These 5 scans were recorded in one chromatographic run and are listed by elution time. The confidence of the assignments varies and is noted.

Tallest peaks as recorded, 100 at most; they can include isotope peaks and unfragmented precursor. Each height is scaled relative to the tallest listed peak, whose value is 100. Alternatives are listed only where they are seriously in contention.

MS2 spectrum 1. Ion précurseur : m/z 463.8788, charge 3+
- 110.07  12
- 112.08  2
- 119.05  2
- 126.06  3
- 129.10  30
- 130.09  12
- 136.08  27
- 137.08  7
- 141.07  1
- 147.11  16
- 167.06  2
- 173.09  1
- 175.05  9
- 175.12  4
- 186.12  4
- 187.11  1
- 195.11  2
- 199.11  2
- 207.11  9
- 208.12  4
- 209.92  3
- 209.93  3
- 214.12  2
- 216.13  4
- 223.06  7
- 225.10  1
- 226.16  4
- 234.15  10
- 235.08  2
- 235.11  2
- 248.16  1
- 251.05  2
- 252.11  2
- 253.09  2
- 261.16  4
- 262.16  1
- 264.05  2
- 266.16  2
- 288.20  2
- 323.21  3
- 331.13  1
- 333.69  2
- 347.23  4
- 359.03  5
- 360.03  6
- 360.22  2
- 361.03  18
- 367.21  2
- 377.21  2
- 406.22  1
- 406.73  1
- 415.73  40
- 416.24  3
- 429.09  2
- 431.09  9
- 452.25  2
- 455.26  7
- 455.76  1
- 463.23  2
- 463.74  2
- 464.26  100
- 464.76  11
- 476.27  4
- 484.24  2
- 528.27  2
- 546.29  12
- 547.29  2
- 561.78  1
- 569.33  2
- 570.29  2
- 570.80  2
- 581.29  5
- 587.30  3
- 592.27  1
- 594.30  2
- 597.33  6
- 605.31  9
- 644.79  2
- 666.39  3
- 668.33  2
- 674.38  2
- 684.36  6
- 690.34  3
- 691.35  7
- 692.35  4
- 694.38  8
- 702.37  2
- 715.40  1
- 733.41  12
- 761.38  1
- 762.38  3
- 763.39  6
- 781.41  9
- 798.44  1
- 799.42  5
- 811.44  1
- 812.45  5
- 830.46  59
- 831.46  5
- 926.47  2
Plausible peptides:
  TC(mmts)NVDHKPSNTK 0.99
Calculated monoisotopic mass: 1388.6177 Da
Backbone bonds with an ion: 8 of 11
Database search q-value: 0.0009
Peak identities:
110.07	imm(H)
129.10	y(1)-H2O
130.09	y(1)-NH3
147.11	y(1)
173.09	y(3)-NH3 2+
223.06	a(2)
248.16	y(2)
251.05	b(2)
406.22	y(7) 2+
528.27	y(5)-H2O
546.29	y(5)
547.29	y(5) 13C
561.78	y(10)-NH3 2+
570.29	y(10) 2+
570.80	y(10) 2+ 13C
644.79	y(11) 2+
674.38	y(6)
811.44	y(7)
926.47	y(8)

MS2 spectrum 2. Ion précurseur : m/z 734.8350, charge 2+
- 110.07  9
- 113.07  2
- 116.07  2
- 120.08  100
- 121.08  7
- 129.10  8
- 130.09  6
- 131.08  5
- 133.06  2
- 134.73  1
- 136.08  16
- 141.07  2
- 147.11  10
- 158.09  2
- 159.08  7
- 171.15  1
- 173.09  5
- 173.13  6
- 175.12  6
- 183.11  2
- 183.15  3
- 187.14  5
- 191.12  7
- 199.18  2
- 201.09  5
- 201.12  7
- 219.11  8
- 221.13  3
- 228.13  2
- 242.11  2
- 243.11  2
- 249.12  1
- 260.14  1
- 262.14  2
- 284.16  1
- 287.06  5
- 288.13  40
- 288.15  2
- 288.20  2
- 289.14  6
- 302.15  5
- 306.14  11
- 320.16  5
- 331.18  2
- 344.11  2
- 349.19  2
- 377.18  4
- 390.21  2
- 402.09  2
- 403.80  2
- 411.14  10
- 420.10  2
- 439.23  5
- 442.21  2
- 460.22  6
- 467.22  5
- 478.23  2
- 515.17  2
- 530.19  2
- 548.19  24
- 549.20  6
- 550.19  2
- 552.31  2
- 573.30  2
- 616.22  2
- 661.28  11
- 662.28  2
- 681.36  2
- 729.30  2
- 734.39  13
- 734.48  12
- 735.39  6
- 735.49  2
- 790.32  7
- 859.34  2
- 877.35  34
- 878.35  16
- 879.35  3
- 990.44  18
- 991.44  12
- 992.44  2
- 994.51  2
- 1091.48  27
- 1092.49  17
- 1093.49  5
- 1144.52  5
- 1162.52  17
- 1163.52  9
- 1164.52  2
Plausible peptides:
  GTFATLSELHC(mmts)DK via the M+1 peak 0.99
Calculated monoisotopic mass: 1466.6534 Da
Backbone bonds with an ion: 11 of 12
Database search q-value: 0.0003
Peak identities:
110.07	imm(H)
120.08	imm(F)
121.08	imm(F) 13C
129.10	y(1)-H2O
130.09	y(1)-NH3
131.08	a(2)
141.07	b(2)-H2O
147.11	y(1)
159.08	b(2)
173.09	AT internal
173.13	LS-CO internal
183.11	LS-H2O internal
191.12	FA-CO internal
201.12	LS internal
219.11	FA internal
221.13	TF-CO internal
249.12	TF internal
262.14	y(2)
287.06	HC(mmts) internal
288.13	b(3)-H2O
289.14	b(3)-H2O 13C
302.15	TFA-H2O internal
306.14	b(3)
320.16	TFA internal
349.19	a(4)
377.18	b(4)
402.09	HC(mmts)D internal
411.14	y(3)
460.22	b(5)-H2O
467.22	SELH internal
478.23	b(5)
515.17	LHC(mmts)D internal
530.19	y(4)-H2O
548.19	y(4)
549.20	y(4) 13C
573.30	b(6)-H2O
661.28	y(5)
662.28	y(5) 13C
790.32	y(6)
859.34	y(7)-H2O
877.35	y(7)
878.35	y(7) 13C
879.35	y(7) 13C2
990.44	y(8)
991.44	y(8) 13C
992.44	y(8) 13C2
1091.48	y(9)
1092.49	y(9) 13C
1093.49	y(9) 13C2
1144.52	y(10)-H2O
1162.52	y(10)
1163.52	y(10) 13C
1164.52	y(10) 13C2

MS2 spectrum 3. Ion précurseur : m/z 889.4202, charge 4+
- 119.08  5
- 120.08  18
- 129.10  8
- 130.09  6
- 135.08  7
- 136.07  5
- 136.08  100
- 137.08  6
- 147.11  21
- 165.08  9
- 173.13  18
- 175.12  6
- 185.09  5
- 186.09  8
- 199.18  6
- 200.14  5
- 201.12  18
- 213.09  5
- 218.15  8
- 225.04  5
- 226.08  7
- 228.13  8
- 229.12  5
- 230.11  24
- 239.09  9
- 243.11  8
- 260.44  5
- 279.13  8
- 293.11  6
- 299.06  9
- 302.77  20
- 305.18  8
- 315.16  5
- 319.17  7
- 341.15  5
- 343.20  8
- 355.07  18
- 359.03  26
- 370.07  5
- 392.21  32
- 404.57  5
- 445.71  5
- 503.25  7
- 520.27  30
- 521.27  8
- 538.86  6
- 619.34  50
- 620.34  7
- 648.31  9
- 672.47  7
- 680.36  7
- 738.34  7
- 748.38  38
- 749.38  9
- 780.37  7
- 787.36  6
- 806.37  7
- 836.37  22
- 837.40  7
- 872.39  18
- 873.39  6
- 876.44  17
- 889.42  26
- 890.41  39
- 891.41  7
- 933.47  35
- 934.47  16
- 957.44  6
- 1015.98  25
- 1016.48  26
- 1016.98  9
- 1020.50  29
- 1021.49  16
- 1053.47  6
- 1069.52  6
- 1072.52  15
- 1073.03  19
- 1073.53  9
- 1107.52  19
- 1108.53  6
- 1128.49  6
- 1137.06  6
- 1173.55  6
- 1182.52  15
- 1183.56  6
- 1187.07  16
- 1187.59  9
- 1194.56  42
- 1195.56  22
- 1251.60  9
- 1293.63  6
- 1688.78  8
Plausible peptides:
  K(hex)DIENQYETQITQIEHEVSSSGQEVQSSAK 0.80
Peak identities:
129.10	y(1)-H2O
130.09	y(1)-NH3
136.08	imm(Y)
137.08	imm(Y) 13C
147.11	y(1)
186.09	GQ internal
200.14	y(2)-H2O
201.12	y(2)-NH3
218.15	y(2)
228.13	VQ internal
229.12	DI internal
230.11	TQ internal
243.11	NQ internal
293.11	YE internal
305.18	y(3)
315.16	VQS internal
343.20	TQI internal
392.21	y(4)
445.71	b(6) 2+
503.25	y(5)-NH3
520.27	y(5)
521.27	y(5) 13C
619.34	y(6)
620.34	y(6) 13C
648.31	b(4)
748.38	y(7)
749.38	y(7) 13C
780.37	y(15) 2+
836.37	y(16)-NH3 2+
872.39	b(6)-H2O
873.39	b(6)-H2O 13C
876.44	y(8)
889.42	prec 4+
933.47	y(9)
934.47	y(9) 13C
1015.98	y(19) 2+
1016.48	y(19) 2+ 13C
1016.98	y(19) 2+ 13C2
1020.50	y(10)
1053.47	b(7)
1072.52	y(20) 2+
1107.52	y(11)
1108.53	y(11) 13C
1182.52	b(8)
1187.07	y(22) 2+
1187.59	y(22) 2+ 13C
1194.56	y(12)
1195.56	y(12) 13C
1251.60	y(23) 2+
1293.63	y(13)
1688.78	y(16)

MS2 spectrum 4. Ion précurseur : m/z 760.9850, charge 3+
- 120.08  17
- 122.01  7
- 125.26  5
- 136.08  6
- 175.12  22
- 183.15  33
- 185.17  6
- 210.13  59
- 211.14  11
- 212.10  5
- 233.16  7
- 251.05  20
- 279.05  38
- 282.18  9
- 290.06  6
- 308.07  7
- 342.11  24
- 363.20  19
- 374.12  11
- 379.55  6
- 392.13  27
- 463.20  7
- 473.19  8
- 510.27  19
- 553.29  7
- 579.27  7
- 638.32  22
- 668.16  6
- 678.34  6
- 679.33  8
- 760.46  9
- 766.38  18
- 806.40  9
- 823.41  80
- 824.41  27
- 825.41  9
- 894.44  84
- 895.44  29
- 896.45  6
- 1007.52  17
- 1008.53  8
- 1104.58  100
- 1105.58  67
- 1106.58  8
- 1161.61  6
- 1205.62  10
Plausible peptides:
  EC(mmts)LVC(mmts)TGC(mmts)QTPLAGQQFTSR via the M+1 peak 0.99
Calculated monoisotopic mass: 2278.9335 Da
Backbone bonds with an ion: 12 of 19
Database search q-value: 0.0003
Peak identities:
120.08	imm(F)
175.12	y(1)
183.15	PL-CO internal
211.14	PL internal
251.05	a(2)
279.05	b(2)
282.18	PLA internal
290.06	C(mmts)TG-H2O internal
308.07	C(mmts)TG internal
363.20	y(3)
374.12	b(3)-H2O
392.13	b(3)
463.20	LVC(mmts)T internal
473.19	b(4)-H2O
510.27	y(4)
638.32	y(5)
766.38	y(6)
823.41	y(7)
824.41	y(7) 13C
825.41	y(7) 13C2
894.44	y(8)
895.44	y(8) 13C
896.45	y(8) 13C2
1007.52	y(9)
1008.53	y(9) 13C
1104.58	y(10)
1105.58	y(10) 13C
1106.58	y(10) 13C2
1205.62	y(11)

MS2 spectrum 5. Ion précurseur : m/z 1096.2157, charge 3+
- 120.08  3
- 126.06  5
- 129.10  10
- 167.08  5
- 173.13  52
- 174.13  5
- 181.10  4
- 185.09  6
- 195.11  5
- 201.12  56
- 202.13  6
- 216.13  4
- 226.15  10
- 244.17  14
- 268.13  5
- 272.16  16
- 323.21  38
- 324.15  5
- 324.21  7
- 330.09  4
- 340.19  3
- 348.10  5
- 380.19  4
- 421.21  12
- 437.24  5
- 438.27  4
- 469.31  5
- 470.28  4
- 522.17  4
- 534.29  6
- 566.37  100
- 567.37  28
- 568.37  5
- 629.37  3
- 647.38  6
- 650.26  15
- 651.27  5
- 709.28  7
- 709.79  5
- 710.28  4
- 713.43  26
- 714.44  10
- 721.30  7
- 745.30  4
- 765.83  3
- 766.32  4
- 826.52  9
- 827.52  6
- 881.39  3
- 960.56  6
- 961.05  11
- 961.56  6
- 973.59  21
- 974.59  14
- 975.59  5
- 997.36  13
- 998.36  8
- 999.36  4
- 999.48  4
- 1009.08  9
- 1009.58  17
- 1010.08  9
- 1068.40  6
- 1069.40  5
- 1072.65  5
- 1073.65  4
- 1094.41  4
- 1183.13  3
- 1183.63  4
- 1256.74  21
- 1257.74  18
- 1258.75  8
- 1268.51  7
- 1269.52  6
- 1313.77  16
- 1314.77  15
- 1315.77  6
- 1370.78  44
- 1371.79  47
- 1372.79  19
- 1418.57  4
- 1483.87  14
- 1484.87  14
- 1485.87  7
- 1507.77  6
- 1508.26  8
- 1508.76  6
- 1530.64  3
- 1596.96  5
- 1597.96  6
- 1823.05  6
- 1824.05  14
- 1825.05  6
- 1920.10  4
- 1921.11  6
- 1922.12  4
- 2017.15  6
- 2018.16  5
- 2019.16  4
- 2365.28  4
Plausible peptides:
  TVAPSTC(mmts)SKPTC(mmts)PPPELLGGPSVFIFPPKPK via the M+2 peak 0.90
Calculated monoisotopic mass: 3283.6517 Da
Backbone bonds with an ion: 17 of 30
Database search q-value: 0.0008
Peak identities:
120.08	imm(F)
129.10	y(1)-H2O
167.08	PS-H2O internal
173.13	a(2)
174.13	a(2) 13C
185.09	PS internal
195.11	PP internal
201.12	b(2)
202.13	b(2) 13C
216.13	SK internal
226.15	y(2)-H2O
244.17	y(2)
272.16	b(3)
323.21	PPK internal
324.15	PPE internal
324.21	PPK internal 13C
330.09	PTC(mmts)-H2O internal
340.19	PEL internal
348.10	PTC(mmts) internal
421.21	PPPE internal
437.24	PPEL internal
469.31	y(4)
470.28	FPPK internal
522.17	PSTC(mmts)S internal
534.29	PPPEL internal
566.37	y(5)
567.37	y(5) 13C
568.37	y(5) 13C2
647.38	PPPELL internal
650.26	PSTC(mmts)SK internal
651.27	PSTC(mmts)SK internal 13C
713.43	y(6)
714.44	y(6) 13C
826.52	y(7)
827.52	y(7) 13C
960.56	y(18) 2+
961.05	y(18) 2+ 13C
961.56	y(18) 2+ 13C2
973.59	y(8)
974.59	y(8) 13C
975.59	y(8) 13C2
1009.08	y(19) 2+
1009.58	y(19) 2+ 13C
1010.08	y(19) 2+ 13C2
1072.65	y(9)
1073.65	y(9) 13C
1256.74	y(11)
1257.74	y(11) 13C
1258.75	y(11) 13C2
1268.51	b(12)
1269.52	b(12) 13C
1313.77	y(12)
1314.77	y(12) 13C
1315.77	y(12) 13C2
1370.78	y(13)
1371.79	y(13) 13C
1372.79	y(13) 13C2
1483.87	y(14)
1484.87	y(14) 13C
1485.87	y(14) 13C2
1596.96	y(15)
1597.96	y(15) 13C
1823.05	y(17)
1824.05	y(17) 13C
1825.05	y(17) 13C2
1920.10	y(18)
1921.11	y(18) 13C
1922.12	y(18) 13C2
2017.15	y(19)
2018.16	y(19) 13C
2019.16	y(19) 13C2

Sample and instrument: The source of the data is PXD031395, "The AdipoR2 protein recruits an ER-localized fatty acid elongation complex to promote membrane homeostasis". Organisms in this study: Caenorhabditis elegans and Homo sapiens. Sample conditions: strain: HEK293; material: cells; genotype: HA::AdipoR2 stable expression; extract: anti-HA immunoprecipitate; method: Q Exactive HF, HCD. Cleaved with trypsin. Method used for fragmentation: HCD.